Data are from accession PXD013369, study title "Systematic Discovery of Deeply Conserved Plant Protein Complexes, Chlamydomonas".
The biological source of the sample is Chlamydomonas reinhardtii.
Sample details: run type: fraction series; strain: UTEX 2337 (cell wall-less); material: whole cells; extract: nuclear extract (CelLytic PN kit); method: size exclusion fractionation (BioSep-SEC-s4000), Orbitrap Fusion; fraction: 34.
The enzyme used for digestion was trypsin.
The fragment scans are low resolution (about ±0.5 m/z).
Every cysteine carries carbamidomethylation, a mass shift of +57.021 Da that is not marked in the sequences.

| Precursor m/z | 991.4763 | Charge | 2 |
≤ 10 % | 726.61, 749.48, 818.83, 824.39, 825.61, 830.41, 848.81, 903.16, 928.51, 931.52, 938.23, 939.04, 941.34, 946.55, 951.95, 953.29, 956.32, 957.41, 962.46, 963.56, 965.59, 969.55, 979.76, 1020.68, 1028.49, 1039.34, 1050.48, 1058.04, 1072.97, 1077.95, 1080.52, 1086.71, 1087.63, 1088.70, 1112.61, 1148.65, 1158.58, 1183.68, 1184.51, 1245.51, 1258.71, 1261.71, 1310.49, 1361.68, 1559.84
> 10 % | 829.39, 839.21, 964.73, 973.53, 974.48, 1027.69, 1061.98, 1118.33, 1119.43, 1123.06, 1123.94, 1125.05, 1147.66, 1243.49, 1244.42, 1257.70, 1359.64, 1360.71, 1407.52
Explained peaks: y8 at 824.39, y10 at 1147.66, y10 iso1 at 1148.65, b9 at 1158.58, b14 at 1559.84
ID: STLEQYIYCSSAGVYLK [highly likely]
Modified residues: only the fixed ones | Error: -6.2 ppm | Intensity explained: 5% | Bonds covered: 3 of 16 | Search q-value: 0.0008 | Species: Chlamydomonas reinhardtii